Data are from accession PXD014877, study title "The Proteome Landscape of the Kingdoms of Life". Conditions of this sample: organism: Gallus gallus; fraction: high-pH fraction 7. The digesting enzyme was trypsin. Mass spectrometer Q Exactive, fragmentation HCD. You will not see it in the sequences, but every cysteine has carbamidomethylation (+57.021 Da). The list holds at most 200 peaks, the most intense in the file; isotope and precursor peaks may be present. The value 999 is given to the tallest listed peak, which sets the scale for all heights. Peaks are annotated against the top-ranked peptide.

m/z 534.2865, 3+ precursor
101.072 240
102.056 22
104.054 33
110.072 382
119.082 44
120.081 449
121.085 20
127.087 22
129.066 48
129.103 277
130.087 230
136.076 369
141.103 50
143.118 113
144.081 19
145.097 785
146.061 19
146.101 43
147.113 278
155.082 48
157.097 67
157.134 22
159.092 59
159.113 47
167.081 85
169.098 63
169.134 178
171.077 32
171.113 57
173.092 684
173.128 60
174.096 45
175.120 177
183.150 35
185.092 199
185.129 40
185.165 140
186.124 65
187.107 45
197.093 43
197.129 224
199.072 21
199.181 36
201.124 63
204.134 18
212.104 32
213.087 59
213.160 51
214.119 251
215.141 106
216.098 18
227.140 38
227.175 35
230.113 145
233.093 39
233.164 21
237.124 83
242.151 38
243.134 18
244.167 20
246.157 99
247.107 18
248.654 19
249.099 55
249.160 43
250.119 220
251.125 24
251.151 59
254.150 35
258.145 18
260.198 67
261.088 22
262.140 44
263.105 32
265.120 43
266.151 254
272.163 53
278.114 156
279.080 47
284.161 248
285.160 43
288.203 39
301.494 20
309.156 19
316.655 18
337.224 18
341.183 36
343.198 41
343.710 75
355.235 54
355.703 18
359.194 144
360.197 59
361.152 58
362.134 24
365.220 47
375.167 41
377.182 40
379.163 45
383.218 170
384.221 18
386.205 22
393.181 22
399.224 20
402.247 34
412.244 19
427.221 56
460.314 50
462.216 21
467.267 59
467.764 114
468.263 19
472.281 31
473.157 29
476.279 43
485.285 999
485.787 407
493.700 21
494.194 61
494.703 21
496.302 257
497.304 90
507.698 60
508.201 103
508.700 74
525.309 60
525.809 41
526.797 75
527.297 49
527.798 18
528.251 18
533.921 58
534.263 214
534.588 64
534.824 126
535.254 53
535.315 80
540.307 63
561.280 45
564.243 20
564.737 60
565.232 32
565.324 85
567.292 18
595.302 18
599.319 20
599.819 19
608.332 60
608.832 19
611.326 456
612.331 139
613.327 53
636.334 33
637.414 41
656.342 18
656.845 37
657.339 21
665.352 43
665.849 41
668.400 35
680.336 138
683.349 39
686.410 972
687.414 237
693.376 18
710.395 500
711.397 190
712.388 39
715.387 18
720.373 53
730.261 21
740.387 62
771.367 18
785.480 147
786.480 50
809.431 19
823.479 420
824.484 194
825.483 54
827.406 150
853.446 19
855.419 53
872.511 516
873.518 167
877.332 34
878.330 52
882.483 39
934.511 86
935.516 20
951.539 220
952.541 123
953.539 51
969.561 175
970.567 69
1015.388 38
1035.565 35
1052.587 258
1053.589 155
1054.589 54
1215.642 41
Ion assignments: imm. Q = 101.072, imm. H = 110.072, imm. Y = 136.076, a2+ = 145.097, a2+ isotope = 146.101, b2-H2O+ = 155.082, b2+ = 173.092, b2+ isotope = 174.096, y1+ = 175.120, a3+ = 244.167, y2+ = 246.157, y4++ = 248.654, b3-H2O+ = 254.150, b3+ = 272.163, internal-TQL = 343.198, y6++ = 355.703, internal-NYT-H2O = 361.152, internal-YTQ-H2O = 375.167, internal-VNY = 377.182, internal-NYT = 379.163, y3+ = 383.218, y3+ isotope = 384.221, b4+ = 386.205, internal-YTQ = 393.181, y7++ = 412.244, y8-H2O++ = 467.267, y8-NH3++ = 467.764, y8-NH3++ isotope = 468.263, y8++ = 476.279, y4+ = 496.302, y4+ isotope = 497.304, y9++ = 526.797, y9++ isotope = 527.297, y9++ 2nd isotope = 527.798, y10-H2O++ = 599.319, y10-H2O++ isotope = 599.819, y10++ = 608.332, y10++ isotope = 608.832, y5+ = 611.326, y5+ isotope = 612.331, y11-H2O++ = 656.342, y11-NH3++ = 656.845, y11++ = 665.352, y11++ isotope = 665.849, y6-NH3+ = 693.376, y6+ = 710.395, y6+ isotope = 711.397, y7+ = 823.479, y7+ isotope = 824.484, y7+ 2nd isotope = 825.483, y8-NH3+ = 934.511, y8-NH3+ isotope = 935.516, y8+ = 951.539, y8+ isotope = 952.541, y8+ 2nd isotope = 953.539, y9-NH3+ = 1035.565, y9+ = 1052.587, y9+ isotope = 1053.589, y9+ 2nd isotope = 1054.589, y10+ = 1215.642
ID: TAVNYTQLVDLHAR, 0.99
Modifications: none
Error: +0.5 ppm
Protein: Glutathione peroxidase (GPX4, A0A8V1AGW9)
Protein positions: 71-84
Precursor neutral mass: 1599.838 Da
Residues whose order the peaks leave open: T1-A2